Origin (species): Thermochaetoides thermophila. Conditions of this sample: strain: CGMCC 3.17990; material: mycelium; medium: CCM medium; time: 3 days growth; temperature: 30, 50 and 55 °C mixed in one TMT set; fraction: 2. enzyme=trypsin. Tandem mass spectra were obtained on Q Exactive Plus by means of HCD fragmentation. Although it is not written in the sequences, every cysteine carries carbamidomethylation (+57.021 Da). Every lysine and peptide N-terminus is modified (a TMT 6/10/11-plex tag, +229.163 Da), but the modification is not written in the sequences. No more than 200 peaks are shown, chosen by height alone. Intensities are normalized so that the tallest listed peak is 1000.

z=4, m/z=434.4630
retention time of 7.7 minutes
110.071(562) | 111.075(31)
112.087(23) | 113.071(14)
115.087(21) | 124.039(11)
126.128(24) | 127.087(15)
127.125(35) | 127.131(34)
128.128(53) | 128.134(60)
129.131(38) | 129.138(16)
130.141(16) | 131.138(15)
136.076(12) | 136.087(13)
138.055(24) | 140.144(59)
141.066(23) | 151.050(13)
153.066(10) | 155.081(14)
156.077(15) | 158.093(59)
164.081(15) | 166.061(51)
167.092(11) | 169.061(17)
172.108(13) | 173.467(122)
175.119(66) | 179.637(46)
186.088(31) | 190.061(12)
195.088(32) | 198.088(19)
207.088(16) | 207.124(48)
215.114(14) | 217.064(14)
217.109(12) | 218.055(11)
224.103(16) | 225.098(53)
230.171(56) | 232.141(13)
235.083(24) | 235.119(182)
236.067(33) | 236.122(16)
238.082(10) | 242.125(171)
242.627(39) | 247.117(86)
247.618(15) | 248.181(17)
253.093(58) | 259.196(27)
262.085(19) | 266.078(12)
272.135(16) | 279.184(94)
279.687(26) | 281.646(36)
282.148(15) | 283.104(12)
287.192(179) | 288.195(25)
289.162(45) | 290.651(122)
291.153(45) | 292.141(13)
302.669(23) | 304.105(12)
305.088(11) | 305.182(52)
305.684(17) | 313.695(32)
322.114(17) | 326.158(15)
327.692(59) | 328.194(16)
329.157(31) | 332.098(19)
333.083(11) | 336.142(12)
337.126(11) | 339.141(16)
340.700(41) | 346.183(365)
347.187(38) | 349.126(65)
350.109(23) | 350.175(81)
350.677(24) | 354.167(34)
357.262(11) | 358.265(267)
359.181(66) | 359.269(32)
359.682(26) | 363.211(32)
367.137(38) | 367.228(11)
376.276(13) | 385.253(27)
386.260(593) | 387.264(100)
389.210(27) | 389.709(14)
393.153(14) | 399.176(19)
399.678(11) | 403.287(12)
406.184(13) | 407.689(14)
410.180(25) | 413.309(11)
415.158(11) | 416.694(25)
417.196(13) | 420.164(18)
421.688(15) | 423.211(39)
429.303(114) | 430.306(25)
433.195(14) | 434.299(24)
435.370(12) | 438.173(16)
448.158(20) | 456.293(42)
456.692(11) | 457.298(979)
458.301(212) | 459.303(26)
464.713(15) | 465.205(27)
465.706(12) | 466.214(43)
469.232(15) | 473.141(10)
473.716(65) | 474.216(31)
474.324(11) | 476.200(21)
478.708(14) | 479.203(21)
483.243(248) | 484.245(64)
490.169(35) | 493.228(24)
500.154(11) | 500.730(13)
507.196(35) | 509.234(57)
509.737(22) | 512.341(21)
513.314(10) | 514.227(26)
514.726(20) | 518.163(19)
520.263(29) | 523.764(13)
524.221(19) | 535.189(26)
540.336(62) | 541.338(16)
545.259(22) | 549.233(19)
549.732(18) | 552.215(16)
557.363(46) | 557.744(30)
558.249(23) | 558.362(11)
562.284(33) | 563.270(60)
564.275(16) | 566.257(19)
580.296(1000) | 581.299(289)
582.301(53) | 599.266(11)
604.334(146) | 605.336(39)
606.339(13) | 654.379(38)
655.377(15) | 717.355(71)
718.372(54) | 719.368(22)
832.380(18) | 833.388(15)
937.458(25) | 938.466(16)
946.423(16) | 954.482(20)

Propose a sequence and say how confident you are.
1) GVAM(+15.99)NANDHPHGGGR	very high

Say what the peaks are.
580.296 -> y6, 457.298 -> b3, 386.260 -> b2, 110.071 -> H immonium, 346.183 -> y4, 581.299 -> y6 iso1, 358.265 -> a2, 483.243 -> y5, 458.301 -> b3 iso1, 235.119 -> int HP, 287.192 -> b1, 242.125 -> y5^2, 604.334 -> b4, 290.651 -> y6^2, 429.303 -> a3, 387.264 -> b2 iso1, 717.355 -> y7, 175.119 -> y1, 359.181 -> y7^2, 473.716 -> y9^2, 484.245 -> y5 iso1, 540.336 -> b4-CH4SO, 563.270 -> y6-NH3, 128.134 -> tag reporter, 158.093 -> y1-NH3, 253.093 -> int DH, 509.234 -> y10^2, 230.171 -> tag ion, 718.372 -> b5, 128.128 -> tag reporter, 582.301 -> y6 iso2, 225.098 -> int DH-CO, 207.124 -> int HP-CO, 289.162 -> y3, 291.153 -> y6^2 iso1, 466.214 -> y5-NH3, 242.627 -> y5^2 iso1, 605.336 -> b4 iso1, 654.379 -> b5-CH4SO, 367.137 -> int NDH, 129.131 -> tag reporter, 347.187 -> y4 iso1, 127.125 -> tag reporter, 127.131 -> tag reporter, 195.088 -> int HG, 359.269 -> a2 iso1, 186.088 -> int NA, 111.075 -> H immonium iso1, 329.157 -> y4-NH3, 474.216 -> y9^2 iso1, 557.744 -> y11-NH3^2, 259.196 -> a1, 465.205 -> y9-NH3^2, 359.682 -> y7^2 iso1, 459.303 -> b3 iso2, 430.306 -> a3 iso1, 416.694 -> y8^2, 288.195 -> b1 iso1, 126.128 -> tag reporter, 112.087 -> R-NH3 immonium, 558.249 -> y11-NH3^2 iso1, 509.737 -> y10^2 iso1, 954.482 -> b8-CH4SO, 262.085 -> int M(+15.99)N, 566.257 -> y11^2, 832.380 -> y8, 564.275 -> y6-NH3 iso1, 129.138 -> tag reporter, 130.141 -> tag reporter, 438.173 -> int ANDH, 236.122 -> int HP iso1, 946.423 -> y9, 541.338 -> b4-CH4SO iso1, 272.135 -> y3-NH3, 655.377 -> b5-CH4SO iso1, 131.138 -> tag reporter, 464.713 -> y9-H2O^2, 833.388 -> y8 iso1, 215.114 -> y2-NH3, 407.689 -> y8-H2O^2, 606.339 -> b4 iso2, 232.141 -> y2, 417.196 -> y8^2 iso1, 406.184 -> int PHGGG, 292.141 -> int PHG, 465.706 -> y9-NH3^2 iso1, 167.092 -> int HG-CO, 415.158 -> int NAND

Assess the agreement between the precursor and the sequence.
From the calculated m/z, 434.4627, an error of +0.6 ppm follows.